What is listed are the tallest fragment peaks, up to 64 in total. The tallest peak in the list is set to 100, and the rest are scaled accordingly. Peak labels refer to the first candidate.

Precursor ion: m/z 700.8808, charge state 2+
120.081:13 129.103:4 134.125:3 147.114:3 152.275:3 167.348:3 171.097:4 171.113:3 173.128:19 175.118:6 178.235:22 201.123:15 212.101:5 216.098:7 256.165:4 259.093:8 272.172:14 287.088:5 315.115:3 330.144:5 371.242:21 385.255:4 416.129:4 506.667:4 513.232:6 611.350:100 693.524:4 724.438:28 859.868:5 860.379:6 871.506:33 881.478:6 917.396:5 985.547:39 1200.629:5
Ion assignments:
175.118,y_1
272.172,y_2
385.255,y_3
611.350,y_5
724.438,y_6
871.506,y_7
985.547,y_8
1200.629,y_10
201.123,b_2
513.232,b_5-NH3
173.128,a_2
216.098,internal-SQ
120.081,imm. F
Assignment: SLSQNFLPEIPR - firm, 99%
Molecular formula: C63H101N17O19; Matched intensity: 69%; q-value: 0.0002; Order taken from the database: S1-L2, S3-Q4, P8-E9

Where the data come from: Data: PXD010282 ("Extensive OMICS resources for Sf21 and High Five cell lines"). Species listed for the study: Spodoptera frugiperda and Trichoplusia ni. Sample conditions: strain: High Five; material: cells; extract: tryptic peptides, high pH reversed-phase prefractionated; method: MaxQuant Andromeda peak list, HCD FTMS. Protein digestion was performed with trypsin. These are deconvoluted peaks, so an ion of higher charge, the precursor included, can appear at its 1+ m/z.